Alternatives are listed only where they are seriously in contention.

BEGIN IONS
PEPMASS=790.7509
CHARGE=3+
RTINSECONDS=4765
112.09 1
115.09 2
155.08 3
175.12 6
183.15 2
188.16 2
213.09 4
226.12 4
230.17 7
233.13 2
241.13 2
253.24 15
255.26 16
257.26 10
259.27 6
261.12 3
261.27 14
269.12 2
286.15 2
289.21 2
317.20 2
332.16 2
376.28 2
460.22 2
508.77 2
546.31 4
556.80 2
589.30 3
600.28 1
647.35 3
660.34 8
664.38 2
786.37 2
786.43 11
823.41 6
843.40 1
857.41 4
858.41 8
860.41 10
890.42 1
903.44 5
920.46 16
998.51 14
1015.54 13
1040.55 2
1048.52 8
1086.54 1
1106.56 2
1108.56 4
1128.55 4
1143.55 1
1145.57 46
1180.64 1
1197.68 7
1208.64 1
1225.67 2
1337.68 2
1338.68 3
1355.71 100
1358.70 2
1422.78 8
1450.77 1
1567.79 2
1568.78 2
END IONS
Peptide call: [+229.1629]-SQTTRPDPIPGAPYAGASAQR
Confidence: near certain, 99%
Lower-ranked matches: none in contention
Modified residues: a TMT 6/10/11-plex tag on the N-terminus; Bond coverage: 13 of 20; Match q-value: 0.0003; Neutral mass: 2369.231 Da
Annotated peaks: 175.12 (y1) | 589.30 (y6) | 660.34 (y7) | 823.41 (y8) | 920.46 (y9) | 1048.52 (y11) | 1145.57 (y12) | 1355.71 (y14) | 1567.79 (y16) | 317.20 (b1) | 546.31 (b3) | 647.35 (b4) | 1015.54 (b7) | 556.80 (b8++) | 1225.67 (b9) | 286.15 (y2-NH3) | 903.44 (y9-NH3) | 1128.55 (y12-NH3) | 1337.68 (y14-H2O) | 1338.68 (y14-NH3) | 786.43 (b5-NH3) | 998.51 (b7-NH3) | 1208.64 (b9-NH3) | 289.21 (a1) | 1197.68 (a9) | 155.08 (internal PG) | 213.09 (internal PD) | 226.12 (internal PGA) | 233.13 (internal PY-CO) | 261.12 (internal PY) | 332.16 (internal APY) | 460.22 (internal PYAGA) | 112.09 (imm R-NH3) | 230.17 (cleaved tag) | 1568.78 (y16 iso1)

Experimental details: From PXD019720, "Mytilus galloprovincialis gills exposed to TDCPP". Taxonomy: Mytilus galloprovincialis. Recorded for this sample: run type: fraction series; material: gills; mixed conditions: control, solvent control (acetone) and TDCPP 10 µg/L at 7 and 28 days; extract: high pH reversed-phase peptide fraction; fraction: fraction 4. Digestion of the proteins employed trypsin. MS used: LTQ Orbitrap Elite.